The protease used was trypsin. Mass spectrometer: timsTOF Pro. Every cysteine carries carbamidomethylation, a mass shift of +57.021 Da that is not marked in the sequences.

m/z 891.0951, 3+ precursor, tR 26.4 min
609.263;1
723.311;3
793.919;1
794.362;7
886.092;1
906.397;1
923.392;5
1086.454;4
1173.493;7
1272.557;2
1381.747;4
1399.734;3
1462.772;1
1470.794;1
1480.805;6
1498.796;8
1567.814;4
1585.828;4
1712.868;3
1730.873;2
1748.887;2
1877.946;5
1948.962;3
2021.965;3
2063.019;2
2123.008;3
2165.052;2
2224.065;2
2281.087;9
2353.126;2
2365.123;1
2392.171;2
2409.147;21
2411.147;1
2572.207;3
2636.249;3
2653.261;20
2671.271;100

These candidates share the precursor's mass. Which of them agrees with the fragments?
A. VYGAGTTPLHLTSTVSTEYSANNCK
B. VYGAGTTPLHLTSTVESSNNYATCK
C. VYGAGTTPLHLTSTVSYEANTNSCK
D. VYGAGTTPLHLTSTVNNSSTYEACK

C

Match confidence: 99%
Peak labels:
y5: 609.263
y6: 723.311
y8: 923.392
y9: 1086.454
y10: 1173.493
y11: 1272.557
b14: 1399.734
a15: 1470.794
b15: 1498.796
b16-H2O: 1567.814
b16: 1585.828
b17-H2O: 1730.873
b17: 1748.887
b18: 1877.946
b19: 1948.962
y18: 2021.965
b20: 2063.019
y19: 2123.008
y20: 2224.065
y21: 2281.087
b23: 2365.123
y23: 2409.147
y24: 2572.207
precursor: 2671.271